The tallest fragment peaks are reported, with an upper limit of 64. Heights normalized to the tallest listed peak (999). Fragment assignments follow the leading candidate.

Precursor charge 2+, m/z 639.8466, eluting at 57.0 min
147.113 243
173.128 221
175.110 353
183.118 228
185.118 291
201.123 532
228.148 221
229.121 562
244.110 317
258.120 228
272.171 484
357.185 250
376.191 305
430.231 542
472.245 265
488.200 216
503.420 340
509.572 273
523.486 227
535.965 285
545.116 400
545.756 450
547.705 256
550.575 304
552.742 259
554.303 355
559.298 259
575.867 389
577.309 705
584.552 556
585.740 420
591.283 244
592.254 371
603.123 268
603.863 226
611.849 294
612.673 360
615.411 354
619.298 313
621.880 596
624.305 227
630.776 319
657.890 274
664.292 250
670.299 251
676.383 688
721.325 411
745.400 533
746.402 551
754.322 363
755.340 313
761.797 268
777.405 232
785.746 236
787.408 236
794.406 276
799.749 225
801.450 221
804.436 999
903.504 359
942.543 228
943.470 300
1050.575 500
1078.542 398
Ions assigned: 272.171 is y2; 577.309 is y5; 676.383 is y6; 804.436 is y7; 903.504 is y8; 1050.575 is y9; 229.121 is b2; 376.191 is b3; 559.298 is y5-H2O; 787.408 is y7-NH3; 201.123 is a2
Proposed sequence: EVFVQVFGTPR (prob. 0.99)
Modified residues: none
Molecular formula: C60H91N15O16
Monoisotopic mass: 1277.6768 Da
Share of listed intensity explained: 25%
Cleavages seen: 6 of 10
Protein: Brix domain-containing protein (TGME49_222000, S8GJK5)
Protein positions: 359-369
Neutral mass: 1277.679 Da
Order taken from the database: E1-V2, F7-T9, P10-R11

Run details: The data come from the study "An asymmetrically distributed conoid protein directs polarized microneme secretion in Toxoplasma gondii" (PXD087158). Species sampled: Toxoplasma gondii ME49. Proximity-labelling proteomics in Toxoplasma gondii to map protein neighbourhoods of the inner conoid. CF5-TurboID samples were compared with cytosolic TurboID controls, and N- and C-terminal ICAT TurboID fusions were compared with matching controls, with two to three biological replicates each. Recorded for this sample: extract: streptavidin enrichment of biotinylated proteins, in-gel tryptic digest. Proteolytic enzyme: trypsin.